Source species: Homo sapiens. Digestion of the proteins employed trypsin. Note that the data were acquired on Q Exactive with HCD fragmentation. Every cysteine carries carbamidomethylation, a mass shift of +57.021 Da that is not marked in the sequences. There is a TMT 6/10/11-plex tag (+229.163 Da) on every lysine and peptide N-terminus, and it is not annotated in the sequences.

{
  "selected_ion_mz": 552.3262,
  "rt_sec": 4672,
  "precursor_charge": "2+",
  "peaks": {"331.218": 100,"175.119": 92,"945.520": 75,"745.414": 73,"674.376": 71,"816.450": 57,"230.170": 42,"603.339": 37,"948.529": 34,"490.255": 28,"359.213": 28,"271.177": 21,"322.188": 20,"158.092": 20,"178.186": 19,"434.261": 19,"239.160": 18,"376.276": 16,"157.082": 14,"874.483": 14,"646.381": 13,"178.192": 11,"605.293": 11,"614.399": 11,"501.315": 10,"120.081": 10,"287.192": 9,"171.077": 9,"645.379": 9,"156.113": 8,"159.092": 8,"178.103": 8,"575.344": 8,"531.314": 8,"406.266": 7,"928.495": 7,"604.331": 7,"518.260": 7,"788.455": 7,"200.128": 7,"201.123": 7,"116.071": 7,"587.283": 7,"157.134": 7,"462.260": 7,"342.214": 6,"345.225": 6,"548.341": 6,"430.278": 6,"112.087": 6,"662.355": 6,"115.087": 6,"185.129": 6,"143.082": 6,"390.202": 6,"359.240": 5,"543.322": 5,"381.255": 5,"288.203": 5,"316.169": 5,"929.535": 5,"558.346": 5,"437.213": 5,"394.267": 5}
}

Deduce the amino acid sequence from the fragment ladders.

With m/z 552.3262 and charge 2+, the precursor has a neutral mass of 1102.638 Da.

y series, read from the C-terminus, starting from water plus a proton (19.018):
y1 175.119: +156.101 = R
y2 288.203: +113.084 = L/I
y3 359.240: +71.037 = A
y4 430.278: +71.038 = A
y5 501.315: +71.037 = A
y6 614.399: +113.084 = L/I
Step from the final y ion to the whole peptide (MH+): 489.25 = possibly E + M, after taking off the terminal +229.16

The b series goes from the N-terminus, and its starting value is a proton (1.007):
b1 359.213: +358.206 = E with the terminal +229.16
b2 490.255: +131.042 = M
b3 603.339: +113.084 = L/I
b4 674.376: +71.037 = A
b5 745.414: +71.038 = A
b6 816.450: +71.036 = A
b7 929.535: +113.085 = L/I
What remains between the final b ion and the whole peptide (MH+, less water)? 156.10 = R

The peptide that matches is EMLAAALR, with a calculated mass of 1102.637 Da. The ladders do not distinguish L from I.

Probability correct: 0.99
Peaks accounted for: a1 (331.218), y1 (175.119), b5 (745.414), b4 (674.376), b6 (816.450), whole tag (230.170), b3 (603.339), b2 (490.255), b1 (359.213), y2-NH3 (271.177), y1-NH3 (158.092), a4 (646.381), y6 (614.399), y5 (501.315), a3 (575.344), a6 (788.455), int(LA-CO) (157.134), a2 (462.260), y3-NH3 (342.214), y4 (430.278), immonium R-NH3 (112.087), int(AA-CO) (115.087), int(LA) (185.129), int(AA) (143.082), y3 (359.240), p-H2O++ (543.322), y2 (288.203), int(MLA) (316.169), b7 (929.535)